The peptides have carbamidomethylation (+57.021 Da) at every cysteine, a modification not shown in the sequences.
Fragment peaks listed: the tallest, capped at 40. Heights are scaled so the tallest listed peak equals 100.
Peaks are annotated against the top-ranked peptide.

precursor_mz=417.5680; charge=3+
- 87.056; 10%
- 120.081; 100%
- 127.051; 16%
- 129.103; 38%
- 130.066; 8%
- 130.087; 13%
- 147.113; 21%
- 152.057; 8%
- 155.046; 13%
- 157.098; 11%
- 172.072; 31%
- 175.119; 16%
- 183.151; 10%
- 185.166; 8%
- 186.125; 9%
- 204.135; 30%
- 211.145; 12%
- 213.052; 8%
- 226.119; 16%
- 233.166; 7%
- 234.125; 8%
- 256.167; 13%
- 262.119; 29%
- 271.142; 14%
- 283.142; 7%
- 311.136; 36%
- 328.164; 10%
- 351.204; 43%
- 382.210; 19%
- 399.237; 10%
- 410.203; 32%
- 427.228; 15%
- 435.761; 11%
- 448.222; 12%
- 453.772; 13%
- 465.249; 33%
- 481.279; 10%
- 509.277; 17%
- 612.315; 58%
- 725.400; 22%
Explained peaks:
- y1 +K, 147.113
- y2 +G, 204.135
- y3 +F, 351.204
- y4 +N, 465.249
- y5 +F, 612.315
- y6 +L, 725.400
- b2 +GN, 172.072
- b3 +V, 271.142
- b4 +G, 328.164
- b5 +V, 427.228
- y1-H2O, 129.103
- y1-NH3, 130.087
- y2-H2O, 186.125
- y4-NH3, 448.222
- b2-NH3, 155.046
- b4-NH3, 311.136
- b5-NH3, 410.203
- b6-NH3, 509.277
- a5, 399.237
- int. VG, 157.098
- int. FN-CO, 234.125
- int. VGV, 256.167
- int. FN, 262.119
- imm N, 87.056
- imm F, 120.081
First choice: GNVGVVLFNFGK (confident)
Modifications: none; Monoisotopic mass: 1249.6819 Da; Cleavages seen: 10 of 11; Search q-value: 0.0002; Taxon: Homo sapiens; Stretches of unproven order: G1-N2

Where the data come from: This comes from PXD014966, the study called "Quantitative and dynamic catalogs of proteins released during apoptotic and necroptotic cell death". Taxonomy: Homo sapiens. Recorded for this sample: time: 1 h; method: label-free. The peptides result from digestion with trypsin. Fragmentation method: HCD.